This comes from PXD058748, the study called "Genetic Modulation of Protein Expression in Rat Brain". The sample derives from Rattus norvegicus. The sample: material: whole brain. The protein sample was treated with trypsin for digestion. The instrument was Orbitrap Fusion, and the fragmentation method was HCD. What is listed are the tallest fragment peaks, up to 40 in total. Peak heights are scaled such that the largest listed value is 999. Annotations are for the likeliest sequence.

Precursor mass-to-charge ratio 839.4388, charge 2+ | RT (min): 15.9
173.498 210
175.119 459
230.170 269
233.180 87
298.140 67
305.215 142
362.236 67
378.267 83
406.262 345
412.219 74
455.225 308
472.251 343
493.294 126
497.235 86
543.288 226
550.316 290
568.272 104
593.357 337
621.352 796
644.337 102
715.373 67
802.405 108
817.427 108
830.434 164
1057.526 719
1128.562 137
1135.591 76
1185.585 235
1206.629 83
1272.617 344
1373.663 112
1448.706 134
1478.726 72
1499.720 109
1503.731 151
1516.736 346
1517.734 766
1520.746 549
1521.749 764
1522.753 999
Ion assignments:
| m/z | ion |
|---|---|
| 175.119 | y1 |
| 298.140 | int(PAE) |
| 305.215 | tag ion |
| 378.267 | a1 |
| 406.262 | b1 |
| 455.225 | y4-NH3 |
| 472.251 | y4 |
| 493.294 | b2 |
| 543.288 | y5 |
| 550.316 | b3 |
| 593.357 | a4 |
| 621.352 | b4 |
| 644.337 | y6 |
| 715.373 | y7 |
| 802.405 | y8 |
| 830.434 | prec-H2O^2+ |
| 1057.526 | y11 |
| 1128.562 | y12 |
| 1135.591 | b10 |
| 1185.585 | y13 |
| 1206.629 | b11 |
| 1272.617 | y14 |
Top hit: (tmtpro)-TSGAPSASATAPAER, very high
Modified residues: a TMTpro tag on the N-terminus
Elemental formula: C63[13C]7H117N19[15N]2O26
Calculated mass: 1676.8654 Da
Error: -1.4 ppm
Bond coverage: 10 of 14
Protein match: Negative elongation factor complex member B (Nelfb, D4ACV0)
Position in protein: 22-36
Species: Rattus norvegicus
Measured neutral mass: 1676.863 Da